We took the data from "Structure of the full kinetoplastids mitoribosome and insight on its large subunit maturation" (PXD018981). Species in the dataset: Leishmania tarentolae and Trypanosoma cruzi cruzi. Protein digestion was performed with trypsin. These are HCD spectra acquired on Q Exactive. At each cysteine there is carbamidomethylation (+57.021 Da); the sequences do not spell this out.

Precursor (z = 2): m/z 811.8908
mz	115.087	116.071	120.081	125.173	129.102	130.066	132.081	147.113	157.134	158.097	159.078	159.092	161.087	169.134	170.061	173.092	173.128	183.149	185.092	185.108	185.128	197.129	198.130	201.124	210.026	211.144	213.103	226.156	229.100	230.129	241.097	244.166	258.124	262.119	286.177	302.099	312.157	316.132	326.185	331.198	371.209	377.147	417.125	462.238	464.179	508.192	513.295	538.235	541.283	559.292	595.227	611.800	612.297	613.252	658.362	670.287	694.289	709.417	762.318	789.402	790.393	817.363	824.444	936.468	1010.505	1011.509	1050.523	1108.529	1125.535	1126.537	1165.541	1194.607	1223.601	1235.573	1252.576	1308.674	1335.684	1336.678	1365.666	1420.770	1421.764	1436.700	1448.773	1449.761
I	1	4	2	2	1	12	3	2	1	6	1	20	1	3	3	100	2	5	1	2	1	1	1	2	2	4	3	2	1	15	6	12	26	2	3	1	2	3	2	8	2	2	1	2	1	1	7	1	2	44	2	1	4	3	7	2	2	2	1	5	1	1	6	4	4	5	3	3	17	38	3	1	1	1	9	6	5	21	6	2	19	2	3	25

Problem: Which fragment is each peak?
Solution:
imm. F: 120.081
y_1-H2O: 129.102
y_1: 147.113
imm. W: 159.092
y_2-H2O: 226.156
a_2: 230.129
y_2: 244.166
b_2: 258.124
int. PMS: 316.132
y_3: 331.198
b_3: 371.209
int. DNF: 377.147
y_4: 462.238
int. SDNF: 464.179
y_5-H2O: 541.283
y_5: 559.292
y_6: 658.362
b_6-NH3: 670.287
y_7: 789.402
b_7-NH3: 817.363
y_8: 936.468
y_9: 1050.523
y_10: 1165.541
y_11: 1252.576
y_12: 1365.666
y_13: 1436.700

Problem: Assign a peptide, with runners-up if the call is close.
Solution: WALSDNFMVPMSPK
Est. probability: 0.99
Not ruled out: nothing close
Further peaks fit a co-eluting peptide: RLGWPVDADDPLIPG [z=2] - y_2 173.092, y_3 286.177, b_4 513.295, b_6 709.417, b_7 824.444, b_9 1010.505, y_10 1011.509, b_10 1125.535